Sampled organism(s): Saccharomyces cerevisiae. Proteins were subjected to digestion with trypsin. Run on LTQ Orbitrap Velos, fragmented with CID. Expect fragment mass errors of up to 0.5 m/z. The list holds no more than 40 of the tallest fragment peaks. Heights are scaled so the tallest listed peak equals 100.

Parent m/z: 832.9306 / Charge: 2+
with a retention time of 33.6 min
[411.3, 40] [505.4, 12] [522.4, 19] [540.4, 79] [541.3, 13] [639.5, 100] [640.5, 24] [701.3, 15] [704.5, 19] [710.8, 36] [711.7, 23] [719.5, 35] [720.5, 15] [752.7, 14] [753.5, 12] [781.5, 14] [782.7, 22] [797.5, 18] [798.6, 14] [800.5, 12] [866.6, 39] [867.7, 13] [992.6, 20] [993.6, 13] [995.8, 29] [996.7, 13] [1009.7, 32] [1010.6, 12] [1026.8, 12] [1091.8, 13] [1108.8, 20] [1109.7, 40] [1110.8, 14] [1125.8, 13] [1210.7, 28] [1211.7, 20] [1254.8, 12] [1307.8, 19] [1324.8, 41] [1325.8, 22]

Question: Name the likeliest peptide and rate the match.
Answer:
- LNLNTNENIVESNGK(+6), probability 99%

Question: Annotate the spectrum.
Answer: y4 = 411.3; y5 +E = 540.4; y6 +V = 639.5; y8 +NI = 866.6; y9 +E = 995.8; y10 +N = 1109.7; y11 +T = 1210.7; y12 +N = 1324.8; y13(2+) +L = 719.5; b9 = 1026.8; b10 +V = 1125.8; b11 +E = 1254.8; y5-H2O = 522.4; y10-H2O = 1091.8; b7-H2O = 781.5; y5 13C = 541.3; y6 13C = 640.5; y8 13C = 867.7; y9 13C = 996.7; y10 13C = 1110.8; y11 13C = 1211.7; y12 13C = 1325.8

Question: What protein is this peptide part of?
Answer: Probable serine/threonine-protein kinase RTK1 (RTK1, Q12100), residues 272 to 286.